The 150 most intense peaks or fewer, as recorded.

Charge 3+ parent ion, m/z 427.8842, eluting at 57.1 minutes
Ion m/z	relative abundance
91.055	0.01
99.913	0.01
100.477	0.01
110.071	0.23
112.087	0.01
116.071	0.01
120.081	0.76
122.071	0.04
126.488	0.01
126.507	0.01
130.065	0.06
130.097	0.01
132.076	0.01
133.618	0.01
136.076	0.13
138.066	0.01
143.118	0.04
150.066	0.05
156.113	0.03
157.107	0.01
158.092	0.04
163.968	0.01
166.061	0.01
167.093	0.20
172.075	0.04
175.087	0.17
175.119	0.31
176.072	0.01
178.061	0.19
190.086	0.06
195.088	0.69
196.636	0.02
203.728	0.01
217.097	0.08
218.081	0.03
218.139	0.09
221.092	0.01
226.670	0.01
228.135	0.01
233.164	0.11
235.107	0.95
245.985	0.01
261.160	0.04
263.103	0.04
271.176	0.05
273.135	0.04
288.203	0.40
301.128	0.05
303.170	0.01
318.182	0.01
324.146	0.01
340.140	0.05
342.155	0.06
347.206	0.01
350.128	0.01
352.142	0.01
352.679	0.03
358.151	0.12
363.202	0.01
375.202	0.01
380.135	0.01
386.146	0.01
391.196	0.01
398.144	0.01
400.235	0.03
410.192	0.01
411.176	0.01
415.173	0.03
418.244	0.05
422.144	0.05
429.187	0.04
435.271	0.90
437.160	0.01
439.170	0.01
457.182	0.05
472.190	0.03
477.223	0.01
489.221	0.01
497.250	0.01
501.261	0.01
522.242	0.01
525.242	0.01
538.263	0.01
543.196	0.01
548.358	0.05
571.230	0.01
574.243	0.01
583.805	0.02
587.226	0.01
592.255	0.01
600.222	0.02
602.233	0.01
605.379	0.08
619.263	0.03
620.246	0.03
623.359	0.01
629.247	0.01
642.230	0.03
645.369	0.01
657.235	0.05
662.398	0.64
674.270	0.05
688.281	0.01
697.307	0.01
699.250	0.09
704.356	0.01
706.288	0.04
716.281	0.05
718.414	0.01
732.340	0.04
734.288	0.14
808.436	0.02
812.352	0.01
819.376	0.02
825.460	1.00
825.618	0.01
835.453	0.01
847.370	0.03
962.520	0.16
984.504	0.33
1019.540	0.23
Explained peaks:
110.071 imm. H
112.087 imm. R-NH3
120.081 imm. F
136.076 imm. Y
157.107 y1-H2O
158.092 y1-NH3
167.093 internal-GH-CO
175.119 y1
195.088 internal-GH
218.139 y3++
221.092 internal-YG
228.135 internal-GGL
233.164 internal-LF-CO
235.107 a2
261.160 internal-LF
263.103 b2
271.176 y2-NH3
273.135 internal-HY-CO
288.203 y2
301.128 internal-HY
318.182 internal-GLF
342.155 internal-FGH
358.151 internal-GHY
375.202 internal-GGLF
391.196 internal-YGGL
415.173 internal-GHYG
418.244 y3-NH3
429.187 a4
435.271 y3
439.170 b4-H2O
457.182 b4
548.358 y4
583.805 y10++
602.233 b5-H2O
605.379 y5
620.246 b5
645.369 y6-NH3
662.398 y6
716.281 b7-H2O
734.288 b7
808.436 y7-NH3
819.376 a8
825.460 y7
847.370 b8
962.520 y8
1019.540 y9
Best match: DFGHYGGLFIR (firm, 99%)
PTMs: none; Share of listed intensity explained: 79%; Backbone bonds with an ion: 10 of 10; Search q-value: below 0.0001; Protein match: Catalase-peroxidase (katG, A0A8S8ZXI8); Protein positions: 77-87; Organism: Sordaria macrospora; Measured neutral mass: 1280.631 Da

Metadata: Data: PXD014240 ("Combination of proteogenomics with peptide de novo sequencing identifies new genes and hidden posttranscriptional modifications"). In terms of species, the sample is from Sordaria macrospora. Sample conditions: strain: R19027 (wild type); genotype: wild type; genome: PRJNA391581; material: mycelium; time: 7 days; medium: BMM liquid medium; method: trypsin digestion, pH 8. Protease: trypsin.